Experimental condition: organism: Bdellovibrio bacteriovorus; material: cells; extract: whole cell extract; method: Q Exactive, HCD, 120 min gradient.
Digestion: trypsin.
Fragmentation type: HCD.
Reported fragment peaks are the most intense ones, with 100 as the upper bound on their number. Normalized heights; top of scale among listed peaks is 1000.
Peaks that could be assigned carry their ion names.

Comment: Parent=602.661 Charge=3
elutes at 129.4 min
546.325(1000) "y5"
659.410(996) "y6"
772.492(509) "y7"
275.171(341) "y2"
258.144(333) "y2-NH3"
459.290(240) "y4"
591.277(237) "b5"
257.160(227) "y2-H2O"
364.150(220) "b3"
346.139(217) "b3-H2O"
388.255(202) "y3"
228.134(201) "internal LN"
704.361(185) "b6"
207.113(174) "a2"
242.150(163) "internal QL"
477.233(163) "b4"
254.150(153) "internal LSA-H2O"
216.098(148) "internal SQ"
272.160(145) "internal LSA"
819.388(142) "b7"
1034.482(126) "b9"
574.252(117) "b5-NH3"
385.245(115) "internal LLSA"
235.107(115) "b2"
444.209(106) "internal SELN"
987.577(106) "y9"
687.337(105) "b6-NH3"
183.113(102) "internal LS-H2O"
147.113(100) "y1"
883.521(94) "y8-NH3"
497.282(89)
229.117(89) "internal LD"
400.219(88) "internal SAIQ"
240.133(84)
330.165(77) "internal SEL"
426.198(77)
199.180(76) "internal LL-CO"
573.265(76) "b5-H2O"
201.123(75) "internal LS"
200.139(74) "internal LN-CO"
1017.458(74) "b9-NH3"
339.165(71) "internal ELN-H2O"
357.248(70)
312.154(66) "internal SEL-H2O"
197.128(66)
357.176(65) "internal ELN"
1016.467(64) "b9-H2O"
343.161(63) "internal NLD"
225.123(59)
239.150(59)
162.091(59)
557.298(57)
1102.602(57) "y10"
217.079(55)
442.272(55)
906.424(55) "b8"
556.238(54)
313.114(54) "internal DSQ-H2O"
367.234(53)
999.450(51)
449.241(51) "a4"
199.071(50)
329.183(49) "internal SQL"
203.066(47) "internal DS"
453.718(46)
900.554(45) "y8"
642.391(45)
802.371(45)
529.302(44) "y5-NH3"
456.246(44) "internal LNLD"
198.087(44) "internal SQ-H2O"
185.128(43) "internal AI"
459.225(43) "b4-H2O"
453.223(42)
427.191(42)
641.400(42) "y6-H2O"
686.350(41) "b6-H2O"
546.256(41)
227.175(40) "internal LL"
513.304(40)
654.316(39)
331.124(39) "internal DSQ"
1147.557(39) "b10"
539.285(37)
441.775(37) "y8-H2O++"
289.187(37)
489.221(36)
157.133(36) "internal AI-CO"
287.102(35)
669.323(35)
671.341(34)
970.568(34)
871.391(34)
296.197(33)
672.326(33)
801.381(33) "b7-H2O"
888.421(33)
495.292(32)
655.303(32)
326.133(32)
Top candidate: FSELNLDSQLLSAIQK 0.99
Formula: C80H132N20O27 | Intensity explained: 84% | Backbone bonds with an ion: 14 of 15 | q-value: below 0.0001 | Protein match: ATP-dependent RNA helicase (B9G79_02180, A0A1Z3N4Q4) | Protein positions: 3-18 | Species: Bdellovibrio bacteriovorus | Measured neutral mass: 1804.961 Da | Order not shown by the fragments: F1-S2